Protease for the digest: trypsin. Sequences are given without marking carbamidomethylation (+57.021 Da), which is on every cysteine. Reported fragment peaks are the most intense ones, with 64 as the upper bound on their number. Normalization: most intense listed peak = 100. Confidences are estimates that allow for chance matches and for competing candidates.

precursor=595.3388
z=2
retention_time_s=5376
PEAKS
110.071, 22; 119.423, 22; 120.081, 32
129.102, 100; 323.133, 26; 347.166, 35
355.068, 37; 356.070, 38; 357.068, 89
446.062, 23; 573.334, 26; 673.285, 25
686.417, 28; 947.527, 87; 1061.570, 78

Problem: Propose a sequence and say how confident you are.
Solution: {"KNFNLLIGDR": 0.99}

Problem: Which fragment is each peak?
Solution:
y3 347.166
y5 573.334
y6 686.417
y8 947.527
y9 1061.570
imm(F) 120.081

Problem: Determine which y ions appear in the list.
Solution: y3, y5, y6, y8 and y9.

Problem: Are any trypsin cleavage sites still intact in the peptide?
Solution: 1, namely after K1.

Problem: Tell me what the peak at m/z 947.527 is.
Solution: The peak at m/z 947.527 comes from y8, that is, the last 8 residues (FNLLIGDR), charge 1+.

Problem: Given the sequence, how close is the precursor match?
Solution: The mass error is +1.3 ppm, as the calculated m/z is 595.3380.